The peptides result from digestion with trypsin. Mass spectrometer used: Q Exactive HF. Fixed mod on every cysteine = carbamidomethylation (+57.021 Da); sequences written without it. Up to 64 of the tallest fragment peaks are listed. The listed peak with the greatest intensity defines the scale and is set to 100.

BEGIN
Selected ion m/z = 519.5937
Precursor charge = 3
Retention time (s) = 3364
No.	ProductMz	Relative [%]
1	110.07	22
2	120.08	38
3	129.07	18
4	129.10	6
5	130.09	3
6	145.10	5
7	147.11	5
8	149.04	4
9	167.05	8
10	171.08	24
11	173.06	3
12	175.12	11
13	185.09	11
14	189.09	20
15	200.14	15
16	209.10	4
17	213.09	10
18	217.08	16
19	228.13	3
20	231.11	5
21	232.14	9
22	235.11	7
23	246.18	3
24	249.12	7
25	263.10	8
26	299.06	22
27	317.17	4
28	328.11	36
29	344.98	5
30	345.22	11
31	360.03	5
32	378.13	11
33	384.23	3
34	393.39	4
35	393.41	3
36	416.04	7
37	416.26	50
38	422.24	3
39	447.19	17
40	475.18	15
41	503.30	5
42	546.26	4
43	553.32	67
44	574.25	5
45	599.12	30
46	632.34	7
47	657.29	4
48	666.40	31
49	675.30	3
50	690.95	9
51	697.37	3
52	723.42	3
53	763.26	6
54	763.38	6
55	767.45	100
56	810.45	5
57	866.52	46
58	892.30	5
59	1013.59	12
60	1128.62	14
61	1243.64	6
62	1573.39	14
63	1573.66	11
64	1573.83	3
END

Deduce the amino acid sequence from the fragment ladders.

In neutral form, the 3+ precursor at m/z 519.5937 has a mass of 1555.759 Da.

y series, C-terminal end first, starting from the mass of water plus a proton (19.018):
y1 175.12: +156.10 = R
y2 232.14: +57.02 = G
y3 345.22: +113.08 = L/I
y4 416.26: +71.04 = A
y5 553.32: +137.06 = H
y6 666.40: +113.08 = L/I
y7 767.45: +101.05 = T
y8 866.52: +99.07 = V
y9 1013.59: +147.07 = F
y10 1128.62: +115.03 = D
y11 1243.64: +115.02 = D
Subtract the last y ion from the whole peptide (MH+): 313.13 = a gap of unknown composition

Reading, N- to C-terminus: <313.13>DDFVTLHALGR (unresolved stretches are given as masses). L stands for leucine or isoleucine, which have the same mass.

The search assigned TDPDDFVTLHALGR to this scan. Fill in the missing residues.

TDP accounts for the 313.13 gap (calc. 313.127).
Whole peptide: calculated 1555.763 Da, measured 1555.759.

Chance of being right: 0.99
Peak identities:
imm(H) 110.07
imm(F) 120.08
y1 175.12
DP-28 internal 185.09
a2 189.09
HA internal 209.10
DP internal 213.09
b2 217.08
y2 232.14
DF-28 internal 235.11
DF internal 263.10
DPD internal 328.11
y3 345.22
DDF internal 378.13
y7^2 384.23
y4 416.26
PDDF internal 475.18
y5 553.32
PDDFV internal 574.25
y6 666.40
PDDFVT internal 675.30
y7 767.45
y8 866.52
y9 1013.59
y10 1128.62
y11 1243.64